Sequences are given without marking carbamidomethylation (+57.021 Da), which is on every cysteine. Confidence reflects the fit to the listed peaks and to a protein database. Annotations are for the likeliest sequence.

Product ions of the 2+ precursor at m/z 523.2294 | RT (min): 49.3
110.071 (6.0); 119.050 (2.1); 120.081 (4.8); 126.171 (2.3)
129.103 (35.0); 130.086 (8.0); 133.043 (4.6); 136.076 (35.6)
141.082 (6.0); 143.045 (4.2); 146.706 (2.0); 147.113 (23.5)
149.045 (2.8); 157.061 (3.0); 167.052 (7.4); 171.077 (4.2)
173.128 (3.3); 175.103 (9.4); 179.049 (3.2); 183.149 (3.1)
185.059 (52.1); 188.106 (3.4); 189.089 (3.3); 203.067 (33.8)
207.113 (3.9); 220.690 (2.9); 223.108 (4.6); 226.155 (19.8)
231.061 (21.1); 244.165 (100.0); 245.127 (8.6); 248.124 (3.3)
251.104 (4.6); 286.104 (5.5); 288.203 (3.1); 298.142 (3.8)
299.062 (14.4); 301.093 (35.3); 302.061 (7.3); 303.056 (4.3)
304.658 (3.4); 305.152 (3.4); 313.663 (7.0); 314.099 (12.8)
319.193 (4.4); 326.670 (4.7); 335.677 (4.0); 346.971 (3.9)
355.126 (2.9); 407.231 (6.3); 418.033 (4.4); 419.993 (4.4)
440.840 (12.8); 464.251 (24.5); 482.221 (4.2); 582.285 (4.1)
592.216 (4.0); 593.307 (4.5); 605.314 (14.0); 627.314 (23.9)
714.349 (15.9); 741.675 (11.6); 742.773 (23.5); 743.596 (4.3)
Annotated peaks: 129.10 -> y1-H2O; 130.09 -> y1-NH3; 136.08 -> imm Y; 147.11 -> y1; 171.08 -> int TS-H2O; 189.09 -> int TS; 203.07 -> a2; 223.11 -> int SY-CO; 226.16 -> y2-H2O; 231.06 -> b2; 244.17 -> y2; 251.10 -> int SY; 314.10 -> b3-H2O; 407.23 -> y3; 464.25 -> y4; 627.31 -> y5; 714.35 -> y6
Assignment: DDTSYGYPK (near certain, 99%)
Modified residues: none
Formula: C46H64N10O18
Calculated mass: 1044.4400 Da
Mass error: +4.1 ppm
Intensity explained: 53%
Cleavages seen: 7 of 8
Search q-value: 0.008

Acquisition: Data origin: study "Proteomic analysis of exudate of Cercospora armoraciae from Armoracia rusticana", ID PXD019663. Sample from Cercospora armoraciae. Exudate collected after 20 days on PDA; cold acetone precipitation, urea/SDS solubilisation, DTT/iodoacetamide, filter-aided trypsin digestion; nano-LC C18 120 min gradient on Q Exactive, data-dependent HCD MS/MS, label-free. The sample: material: hyphal exudate droplets; medium: potato dextrose agar; time: 20 days growth. The sample was digested using trypsin. Data were collected on Orbitrap Fusion Lumos.